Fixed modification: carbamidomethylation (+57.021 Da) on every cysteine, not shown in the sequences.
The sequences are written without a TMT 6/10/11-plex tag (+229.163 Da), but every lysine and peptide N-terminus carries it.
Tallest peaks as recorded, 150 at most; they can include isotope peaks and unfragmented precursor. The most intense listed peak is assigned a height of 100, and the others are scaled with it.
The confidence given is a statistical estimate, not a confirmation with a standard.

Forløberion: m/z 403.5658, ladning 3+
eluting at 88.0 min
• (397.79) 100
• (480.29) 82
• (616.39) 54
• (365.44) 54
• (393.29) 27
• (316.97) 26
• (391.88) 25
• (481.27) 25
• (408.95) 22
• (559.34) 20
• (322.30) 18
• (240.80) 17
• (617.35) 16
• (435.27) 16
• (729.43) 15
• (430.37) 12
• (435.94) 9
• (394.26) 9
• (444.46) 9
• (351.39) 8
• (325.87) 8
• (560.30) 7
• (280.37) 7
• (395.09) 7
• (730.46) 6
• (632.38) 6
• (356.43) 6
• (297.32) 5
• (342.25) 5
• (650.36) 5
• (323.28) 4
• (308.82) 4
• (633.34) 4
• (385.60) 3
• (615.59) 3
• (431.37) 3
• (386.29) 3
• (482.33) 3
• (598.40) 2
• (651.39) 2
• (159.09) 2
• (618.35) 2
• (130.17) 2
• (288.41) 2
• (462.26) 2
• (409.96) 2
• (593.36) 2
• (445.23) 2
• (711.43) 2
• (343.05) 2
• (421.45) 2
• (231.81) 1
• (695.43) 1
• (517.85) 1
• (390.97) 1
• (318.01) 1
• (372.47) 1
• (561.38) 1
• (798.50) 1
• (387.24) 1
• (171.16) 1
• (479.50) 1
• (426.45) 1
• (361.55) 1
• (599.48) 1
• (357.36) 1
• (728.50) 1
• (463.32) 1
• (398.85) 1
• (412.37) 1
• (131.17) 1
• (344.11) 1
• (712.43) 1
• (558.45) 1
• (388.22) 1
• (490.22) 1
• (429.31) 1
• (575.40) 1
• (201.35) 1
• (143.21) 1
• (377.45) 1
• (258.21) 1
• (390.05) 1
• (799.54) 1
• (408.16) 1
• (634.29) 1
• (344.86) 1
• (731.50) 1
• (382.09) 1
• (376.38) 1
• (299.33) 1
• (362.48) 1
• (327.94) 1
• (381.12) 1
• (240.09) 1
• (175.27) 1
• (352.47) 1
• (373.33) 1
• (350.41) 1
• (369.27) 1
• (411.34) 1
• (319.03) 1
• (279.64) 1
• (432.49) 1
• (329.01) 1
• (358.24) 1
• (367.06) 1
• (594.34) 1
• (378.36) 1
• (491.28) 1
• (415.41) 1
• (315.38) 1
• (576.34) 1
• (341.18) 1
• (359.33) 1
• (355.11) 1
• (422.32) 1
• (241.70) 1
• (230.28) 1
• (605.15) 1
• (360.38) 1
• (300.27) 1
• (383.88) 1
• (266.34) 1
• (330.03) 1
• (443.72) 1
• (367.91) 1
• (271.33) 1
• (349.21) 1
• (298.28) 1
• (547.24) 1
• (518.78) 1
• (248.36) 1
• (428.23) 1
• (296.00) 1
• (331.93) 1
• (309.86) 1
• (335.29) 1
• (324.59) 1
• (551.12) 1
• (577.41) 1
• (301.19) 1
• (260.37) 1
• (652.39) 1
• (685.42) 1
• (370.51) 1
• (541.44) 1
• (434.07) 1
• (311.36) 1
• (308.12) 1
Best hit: SLEGLSAFR (secure, 99%)
Mods: only the fixed ones
Molecular formula: C51[13C]4H90N13[15N]O16
Precursor mass error: -0.7 ppm
Bond coverage: 6 of 8
Protein: Leucine-rich melanocyte differentiation-associated protein (LRMDA, Q9H2I8)
Protein's organism: Homo sapiens
Order not fixed by the main ion series: S1-L2, F8-R9
Interpreted peaks:
parent-H2O+++: 397.79
y4: 480.29
b4: 616.39
b5++: 365.44
y3: 393.29
y4 isotope: 481.27
b6++: 408.95
b3: 559.34
y2: 322.30
y4++: 240.80
b4 isotope: 617.35
b7-H2O++: 435.27
b5: 729.43
b2: 430.37
y3 isotope: 394.26
b7++: 444.46
y6++: 325.87
b3 isotope: 560.30
b5 isotope: 730.46
y6-H2O: 632.38
b5-H2O++: 356.43
y5++: 297.32
y6: 650.36
b4++: 308.82
b2 isotope: 431.37
b4-H2O: 598.40
y6 isotope: 651.39
b4-H2O isotope: 599.48

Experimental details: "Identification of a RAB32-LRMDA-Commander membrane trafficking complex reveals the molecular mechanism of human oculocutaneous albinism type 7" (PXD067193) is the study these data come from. Species sampled: Homo sapiens. Recorded for this sample: material: GFP-trap pulldown from cultured cells; treatment: GFP-trap pull-down; method: TMT 10plex, high-pH fractionated, SPS-MS3, Proteome Discoverer result file. Proteins were proteolysed with trypsin. These are CID spectra. The fragment scans are low resolution (about ±0.5 m/z).